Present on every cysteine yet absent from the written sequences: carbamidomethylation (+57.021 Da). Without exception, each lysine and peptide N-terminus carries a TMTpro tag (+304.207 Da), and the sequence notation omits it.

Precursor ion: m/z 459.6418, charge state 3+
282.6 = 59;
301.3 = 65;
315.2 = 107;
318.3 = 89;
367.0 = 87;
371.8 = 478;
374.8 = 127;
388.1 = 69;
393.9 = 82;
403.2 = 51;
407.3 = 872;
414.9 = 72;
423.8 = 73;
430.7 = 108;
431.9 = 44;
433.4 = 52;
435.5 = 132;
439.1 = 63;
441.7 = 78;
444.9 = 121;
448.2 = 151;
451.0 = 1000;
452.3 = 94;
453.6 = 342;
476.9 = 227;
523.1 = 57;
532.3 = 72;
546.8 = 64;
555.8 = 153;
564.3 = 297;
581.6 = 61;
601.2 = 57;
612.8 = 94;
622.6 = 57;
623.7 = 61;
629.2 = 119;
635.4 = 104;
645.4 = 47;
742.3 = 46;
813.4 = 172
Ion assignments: y2 +IK 564.3, y2 2+ 282.6, y3 +A 635.4, y3 2+ 318.3, y4 2+ +L 374.8, b3 +QPV 629.2, b3 2+ 315.2, b4 +L 742.3, b4 2+ 371.8, b5 +A 813.4, b5 2+ 407.3, a3 601.2, precursor-H2O 3+ 453.6
Suggested sequence: QPVLAIK
How sure: 50%
Competing matches: INPLALK (confidence 25%)

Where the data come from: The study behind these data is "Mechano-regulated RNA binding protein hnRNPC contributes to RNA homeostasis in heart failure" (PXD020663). This one is from Homo sapiens. The peptides result from digestion with trypsin. Instrument used: Orbitrap Fusion Lumos. Fragmentation used: CID. Expect fragment mass errors of up to 0.5 m/z.